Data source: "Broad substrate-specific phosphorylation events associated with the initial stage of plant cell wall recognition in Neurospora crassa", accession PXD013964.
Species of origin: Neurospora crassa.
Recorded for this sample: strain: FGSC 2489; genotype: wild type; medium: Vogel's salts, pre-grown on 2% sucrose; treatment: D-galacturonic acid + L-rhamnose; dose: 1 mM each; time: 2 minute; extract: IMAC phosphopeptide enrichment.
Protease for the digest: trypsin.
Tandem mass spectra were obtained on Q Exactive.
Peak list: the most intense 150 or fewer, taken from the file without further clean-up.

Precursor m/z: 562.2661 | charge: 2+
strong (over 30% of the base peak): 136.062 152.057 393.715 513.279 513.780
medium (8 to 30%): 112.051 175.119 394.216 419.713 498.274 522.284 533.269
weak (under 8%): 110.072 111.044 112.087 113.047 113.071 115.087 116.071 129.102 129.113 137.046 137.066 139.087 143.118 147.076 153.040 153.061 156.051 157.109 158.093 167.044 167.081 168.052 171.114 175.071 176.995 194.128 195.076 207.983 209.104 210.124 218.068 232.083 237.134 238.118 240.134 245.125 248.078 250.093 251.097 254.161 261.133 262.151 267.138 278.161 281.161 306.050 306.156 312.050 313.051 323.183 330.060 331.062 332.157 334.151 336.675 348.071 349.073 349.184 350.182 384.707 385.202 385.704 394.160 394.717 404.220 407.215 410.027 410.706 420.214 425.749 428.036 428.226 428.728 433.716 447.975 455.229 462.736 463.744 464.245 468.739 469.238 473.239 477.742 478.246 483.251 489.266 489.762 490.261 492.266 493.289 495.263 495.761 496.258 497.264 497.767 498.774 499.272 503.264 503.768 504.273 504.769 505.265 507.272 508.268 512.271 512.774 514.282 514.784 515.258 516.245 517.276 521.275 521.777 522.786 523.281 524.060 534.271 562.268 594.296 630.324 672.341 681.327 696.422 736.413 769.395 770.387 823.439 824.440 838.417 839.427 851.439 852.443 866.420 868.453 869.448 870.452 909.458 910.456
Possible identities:
- VAS(+79.97)PRPSSSR [0.99]
PTMs: phosphorylation on S3
Elemental formula: C42H75N16O18P
Precursor mass error: -0.6 ppm
Source protein: Altered inheritance of mitochondria protein 21 (NCU04757, Q7S696)
Protein positions: 324-333
Species: Neurospora crassa
Precursor neutral mass: 1122.518 Da
Order not fixed by the main ion series: V1-A2, P4-R5, P6-S7
Identified fragments:
* 175.119 = y1
* 262.151 = y2
* 349.184 = y3
* 533.269 = y5
* 267.138 = y5^2+
* 393.715 = y7^2+
* 171.114 = b2
* 157.109 = y1-H2O
* 158.093 = y1-NH3
* 245.125 = y2-NH3
* 332.157 = y3-NH3
* 515.258 = y5-H2O
* 516.245 = y5-NH3
* 672.341 = y6-NH3
* 336.675 = y6-NH3^2+
* 769.395 = y7-NH3
* 384.707 = y7-H2O^2+
* 385.202 = y7-NH3^2+
* 428.226 = y8-H3PO4^2+
* 463.744 = y9-H3PO4^2+
* 240.134 = b3-H3PO4
* 493.289 = b5-H3PO4
* 851.439 = b9-H3PO4
* 143.118 = a2
* 513.279 = precursor-H3PO4^2+
* 562.268 = precursor^2+
* 147.076 = internal SS-CO
* 175.071 = internal SS
* 254.161 = internal PR
* 112.087 = imm R-NH3
* 129.113 = imm R
* 385.704 = y7-NH3^2+ isotope
* 394.216 = y7^2+ isotope
* 394.717 = y7^2+ 2nd isotope
* 428.728 = y8-H3PO4^2+ isotope
* 464.245 = y9-H3PO4^2+ isotope
* 513.780 = precursor-H3PO4^2+ isotope
* 514.282 = precursor-H3PO4^2+ 2nd isotope
* 514.784 = precursor-H3PO4^2+ 3rd isotope
* 534.271 = y5 isotope
* 852.443 = b9-H3PO4 isotope